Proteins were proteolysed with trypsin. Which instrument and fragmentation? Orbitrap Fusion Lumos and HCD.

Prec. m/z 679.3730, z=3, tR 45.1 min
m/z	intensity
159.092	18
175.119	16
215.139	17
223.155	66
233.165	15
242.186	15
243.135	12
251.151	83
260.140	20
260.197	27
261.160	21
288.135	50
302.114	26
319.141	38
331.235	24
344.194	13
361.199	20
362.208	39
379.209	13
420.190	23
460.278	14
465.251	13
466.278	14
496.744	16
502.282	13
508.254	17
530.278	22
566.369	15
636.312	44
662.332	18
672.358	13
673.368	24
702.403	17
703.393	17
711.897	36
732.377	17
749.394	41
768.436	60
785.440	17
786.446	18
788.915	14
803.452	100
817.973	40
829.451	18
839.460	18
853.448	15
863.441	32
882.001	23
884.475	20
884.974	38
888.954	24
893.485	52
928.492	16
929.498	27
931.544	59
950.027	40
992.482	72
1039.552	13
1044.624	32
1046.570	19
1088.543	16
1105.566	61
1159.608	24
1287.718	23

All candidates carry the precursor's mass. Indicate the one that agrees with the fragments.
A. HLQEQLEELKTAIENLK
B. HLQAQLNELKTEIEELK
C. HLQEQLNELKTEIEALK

Choose C, HLQEQLNELKTEIEALK. Count the b and y ions that match: 11 for A, 8 for B and 25 for C.

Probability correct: 99%
Peak labels: 215.14: int EL-CO, 223.16: a2, 242.19: y2-H2O, 243.14: int EL, 251.15: b2, 260.20: y2, 331.24: y3, 361.20: b3-H2O, 379.21: b3, 460.28: y4, 466.28: y8 2+, 496.74: b8 2+, 508.25: b4, 636.31: b5, 673.37: prec-H2O 3+, 702.40: y6, 732.38: b12 2+, 749.39: b6, 785.44: y7-H2O, 788.92: b13 2+, 803.45: y7, 829.45: y14 2+, 853.45: b14 2+, 863.44: b7, 884.48: y15-H2O 2+, 884.97: y15-NH3 2+, 888.95: b15 2+, 893.49: y15 2+, 931.54: y8, 950.03: y16 2+, 992.48: b8, 1044.62: y9, 1088.54: b9-NH3, 1105.57: b9, 1287.72: y11